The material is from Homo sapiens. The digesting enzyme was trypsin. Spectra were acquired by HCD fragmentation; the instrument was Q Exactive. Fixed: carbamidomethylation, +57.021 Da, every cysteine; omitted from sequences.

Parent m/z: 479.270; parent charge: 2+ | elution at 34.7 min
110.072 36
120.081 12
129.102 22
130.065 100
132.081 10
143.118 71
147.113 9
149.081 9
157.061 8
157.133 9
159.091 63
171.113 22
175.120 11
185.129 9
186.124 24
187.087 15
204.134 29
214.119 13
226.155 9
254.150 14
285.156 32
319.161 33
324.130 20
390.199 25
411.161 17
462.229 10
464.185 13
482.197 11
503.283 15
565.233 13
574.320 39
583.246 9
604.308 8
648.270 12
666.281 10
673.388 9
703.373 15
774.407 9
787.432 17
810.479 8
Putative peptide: GLNVAEVQK (secure, 99%)
Modifications: none | Calculated mass: 956.5291 Da | Bond coverage: 5 of 8 | Source protein: Slit homolog 1 protein (SLIT1, O75093) | Order not shown by the fragments: G1-L2, E6-Q8
Assignments: y1 147.113, y4 503.283, y5 574.320, y6 673.388, y7 787.432, b2 171.113, b3 285.156, y1-H2O 129.102, a2 143.118